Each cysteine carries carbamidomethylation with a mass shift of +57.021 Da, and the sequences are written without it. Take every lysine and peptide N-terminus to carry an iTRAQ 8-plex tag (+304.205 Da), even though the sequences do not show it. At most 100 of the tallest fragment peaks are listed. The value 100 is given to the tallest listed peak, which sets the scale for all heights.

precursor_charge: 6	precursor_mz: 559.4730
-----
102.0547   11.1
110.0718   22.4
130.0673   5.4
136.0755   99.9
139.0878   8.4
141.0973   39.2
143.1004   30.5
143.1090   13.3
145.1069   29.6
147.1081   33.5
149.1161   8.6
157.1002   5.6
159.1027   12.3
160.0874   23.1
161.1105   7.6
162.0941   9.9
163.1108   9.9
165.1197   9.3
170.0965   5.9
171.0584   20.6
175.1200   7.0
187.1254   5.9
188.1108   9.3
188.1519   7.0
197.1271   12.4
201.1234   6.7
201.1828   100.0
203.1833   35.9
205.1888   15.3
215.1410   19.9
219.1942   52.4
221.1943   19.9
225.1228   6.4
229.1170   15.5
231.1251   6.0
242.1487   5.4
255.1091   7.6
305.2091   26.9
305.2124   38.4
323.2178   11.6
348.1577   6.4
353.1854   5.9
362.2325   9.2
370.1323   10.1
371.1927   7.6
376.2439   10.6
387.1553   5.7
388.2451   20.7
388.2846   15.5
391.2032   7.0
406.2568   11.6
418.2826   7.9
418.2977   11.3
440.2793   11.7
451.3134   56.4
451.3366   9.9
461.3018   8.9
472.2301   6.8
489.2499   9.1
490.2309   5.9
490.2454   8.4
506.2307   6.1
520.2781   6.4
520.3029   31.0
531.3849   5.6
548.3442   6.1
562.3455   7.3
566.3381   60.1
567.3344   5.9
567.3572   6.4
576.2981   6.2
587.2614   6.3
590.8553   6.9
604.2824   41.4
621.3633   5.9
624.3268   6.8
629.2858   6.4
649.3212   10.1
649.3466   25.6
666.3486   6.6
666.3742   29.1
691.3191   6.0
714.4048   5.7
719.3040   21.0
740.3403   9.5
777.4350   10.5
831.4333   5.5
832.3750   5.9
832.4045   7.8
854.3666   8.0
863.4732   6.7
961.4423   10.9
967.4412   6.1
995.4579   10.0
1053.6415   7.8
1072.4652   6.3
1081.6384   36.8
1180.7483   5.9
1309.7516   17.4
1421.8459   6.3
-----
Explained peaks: 136.0755 imm(Y); 566.3381 y2; 451.3134 y1; 1081.6384 b4; 520.3029 b2; 305.2091 whole tag; 649.3466 b3; 1309.7516 b6; 406.2568 b1; 102.0547 imm(E); 489.2499 int. RFAN; 1053.6415 a4; 371.1927 int. ELQ; 590.8553 b5++
Possible peptides:
- TNEKVELQELNDRFANYIDK (0.90)
Modified residues: only the fixed ones; Formula: C127[13C]21H239N38[15N]3O46; Theoretical neutral mass: 3350.8238 Da; Precursor error: -8.8 ppm; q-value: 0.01; From protein: Vimentin (Vim, P20152); Location: 101-120; Order taken from the database: L7-I18

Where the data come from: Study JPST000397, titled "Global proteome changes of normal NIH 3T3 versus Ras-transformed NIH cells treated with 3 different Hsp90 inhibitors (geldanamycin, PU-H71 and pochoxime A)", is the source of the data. Source species: Mus musculus. Experimental condition: material: cultured fibroblast cells; time: 24 h treatment; medium: DMEM with 10% fetal bovine serum; mixed in run: normal NIH-3T3 and Ras-transformed NIH-3T3 cells treated with vehicle (DMSO), geldanamycin, PU-H71 or pochoxime A. The digesting enzyme was trypsin. Note that the instrument was TripleTOF 5600.